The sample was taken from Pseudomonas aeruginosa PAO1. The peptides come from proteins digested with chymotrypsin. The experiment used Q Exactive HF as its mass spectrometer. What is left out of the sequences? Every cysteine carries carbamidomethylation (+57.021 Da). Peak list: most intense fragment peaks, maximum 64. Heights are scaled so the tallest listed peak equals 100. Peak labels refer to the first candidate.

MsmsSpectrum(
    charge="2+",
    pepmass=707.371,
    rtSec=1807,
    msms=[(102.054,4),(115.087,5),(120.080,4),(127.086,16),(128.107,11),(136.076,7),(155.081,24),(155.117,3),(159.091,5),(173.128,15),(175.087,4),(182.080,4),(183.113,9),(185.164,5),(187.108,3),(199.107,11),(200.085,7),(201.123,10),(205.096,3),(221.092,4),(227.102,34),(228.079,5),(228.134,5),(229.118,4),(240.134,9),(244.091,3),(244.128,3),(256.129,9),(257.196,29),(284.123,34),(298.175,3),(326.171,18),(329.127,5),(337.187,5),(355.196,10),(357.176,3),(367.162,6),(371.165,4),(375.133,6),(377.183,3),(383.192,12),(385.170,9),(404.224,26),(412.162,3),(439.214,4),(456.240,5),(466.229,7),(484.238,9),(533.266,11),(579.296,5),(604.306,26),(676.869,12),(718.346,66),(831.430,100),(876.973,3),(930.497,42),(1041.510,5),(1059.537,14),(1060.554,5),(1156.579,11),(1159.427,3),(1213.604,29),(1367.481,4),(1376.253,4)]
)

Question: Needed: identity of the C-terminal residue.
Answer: Alanine, written A.

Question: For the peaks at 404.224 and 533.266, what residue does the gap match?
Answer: For a gap of 129.042, the match is glutamate (E), with residue mass 129.043.

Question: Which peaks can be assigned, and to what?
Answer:
404.224,y4
533.266,y5 +E
604.306,y6 +A
718.346,y7 +N
831.430,y8 +I
930.497,y9 +V
1059.537,y10 +E
1213.604,y12 +GP
201.123,b2 +VT
355.196,b4 +GP
484.238,b5 +E
183.113,b2-H2O
240.134,b3-H2O
337.187,b4-H2O
466.229,b5-H2O
173.128,a2
456.240,a5
127.086,int(GP-CO)
155.081,int(GP)
199.107,int(PE-CO)
227.102,int(PE)
228.134,int(IN)
229.118,int(EV)
256.129,int(TGP)
284.123,int(GPE)
326.171,int(PEV)
383.192,int(GPEV)
385.170,int(TGPE)
102.054,E immonium

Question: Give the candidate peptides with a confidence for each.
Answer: VTGPEVINAESRAA
Probability: 99%